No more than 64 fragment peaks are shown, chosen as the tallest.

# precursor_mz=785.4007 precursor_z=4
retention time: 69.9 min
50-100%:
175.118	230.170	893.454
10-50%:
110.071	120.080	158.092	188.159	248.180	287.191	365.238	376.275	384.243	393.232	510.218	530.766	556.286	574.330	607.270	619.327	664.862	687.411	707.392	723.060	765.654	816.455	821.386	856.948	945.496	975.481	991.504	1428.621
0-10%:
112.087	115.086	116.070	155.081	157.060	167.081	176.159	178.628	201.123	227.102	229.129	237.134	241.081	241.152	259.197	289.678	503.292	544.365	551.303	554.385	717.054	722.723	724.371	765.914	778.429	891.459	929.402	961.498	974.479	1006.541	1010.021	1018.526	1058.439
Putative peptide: [+229.1629]-GPPPEADLPRS[+79.9663]PGNLTEREELAGSLAR
How sure: confident
Modifications: a TMT 6/10/11-plex tag on the N-terminus and phosphorylation on S11
Chemical formula: C128[13C]4H218N38[15N]O47P
Error: +0.9 ppm
Intensity explained: 53%
Bond coverage: 14 of 26
Protein match: Sharpin (SHARPIN, Q9H0F6)
Residues: 155-181
Organism: Homo sapiens
Assignments: 112.087 Imm-R-17, 158.092 y1-17, 175.118 y1, 229.129 y2-17, 230.170 whole tag, 259.197 a1, 287.191 b1, 384.243 b2, 503.292 y5, 510.218 PPEAD internal, 551.303 y10^2+, 574.330 y6, 607.270 PPPEAD internal, 664.862 b11-98^2+, 687.411 y7, 707.392 b5, 778.429 b6, 816.455 y8, 856.948 y16^2+, 891.459 y17-98^2+, 893.454 b7, 945.496 y9, 1006.541 b8

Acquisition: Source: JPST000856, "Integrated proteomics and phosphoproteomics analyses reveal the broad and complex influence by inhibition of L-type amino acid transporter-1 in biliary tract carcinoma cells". Species sampled: Homo sapiens. Sample details: strain: KKU-100; material: biliary tract cancer cells; extract: IMAC phosphopeptide enrichment. Digestion was done with trypsin. The instrument was Q Exactive.